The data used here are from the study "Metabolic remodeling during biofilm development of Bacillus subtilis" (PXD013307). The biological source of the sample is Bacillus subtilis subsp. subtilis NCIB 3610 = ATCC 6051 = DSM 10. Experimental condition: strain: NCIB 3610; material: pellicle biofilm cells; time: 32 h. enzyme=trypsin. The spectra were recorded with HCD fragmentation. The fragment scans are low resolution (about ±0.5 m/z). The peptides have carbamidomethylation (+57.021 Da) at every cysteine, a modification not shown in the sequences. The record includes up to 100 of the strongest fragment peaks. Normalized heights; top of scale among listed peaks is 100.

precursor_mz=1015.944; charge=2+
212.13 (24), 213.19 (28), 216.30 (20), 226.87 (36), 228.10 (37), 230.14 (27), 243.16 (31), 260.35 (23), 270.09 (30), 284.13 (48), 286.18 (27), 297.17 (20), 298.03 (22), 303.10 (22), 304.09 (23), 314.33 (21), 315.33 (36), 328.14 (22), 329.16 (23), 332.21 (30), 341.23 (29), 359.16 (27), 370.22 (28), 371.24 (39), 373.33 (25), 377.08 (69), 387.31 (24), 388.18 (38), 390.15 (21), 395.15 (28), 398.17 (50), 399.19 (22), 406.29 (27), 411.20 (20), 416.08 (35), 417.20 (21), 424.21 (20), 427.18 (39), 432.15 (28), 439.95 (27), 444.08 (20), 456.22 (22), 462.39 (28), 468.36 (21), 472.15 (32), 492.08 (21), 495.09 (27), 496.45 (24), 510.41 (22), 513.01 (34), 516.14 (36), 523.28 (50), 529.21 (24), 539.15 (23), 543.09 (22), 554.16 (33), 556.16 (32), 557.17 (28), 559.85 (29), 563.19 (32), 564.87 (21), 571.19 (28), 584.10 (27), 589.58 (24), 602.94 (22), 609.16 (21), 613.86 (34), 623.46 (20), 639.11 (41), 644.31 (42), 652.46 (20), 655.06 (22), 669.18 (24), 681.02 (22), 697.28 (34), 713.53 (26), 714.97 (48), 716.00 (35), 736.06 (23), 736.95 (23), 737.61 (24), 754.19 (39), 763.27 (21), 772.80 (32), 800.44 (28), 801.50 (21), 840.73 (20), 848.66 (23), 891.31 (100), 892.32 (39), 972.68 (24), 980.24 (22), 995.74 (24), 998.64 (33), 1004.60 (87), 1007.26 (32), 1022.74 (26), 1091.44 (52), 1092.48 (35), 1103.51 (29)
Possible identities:
1. TSGGLFMDMSIHDFDMAR (confidence 99%)
Modified residues: none | Theoretical neutral mass: 2029.8696 Da | Matched intensity: 17% | Bonds covered: 10 of 17 | Source protein: Uncharacterized oxidoreductase YrbE (yrbE, O05389) | Protein positions: 167-184 | Neutral mass: 2029.873 Da
Fragment assignments: 377.08 [y3], 492.08 [y4], 639.11 [y5], 754.19 [y6], 891.31 [y7], 1091.44 [y9], 669.18 [y11++], 303.10 [b4], 416.08 [b5], 563.19 [b6], 892.32 [y7 isotope], 1092.48 [y9 isotope]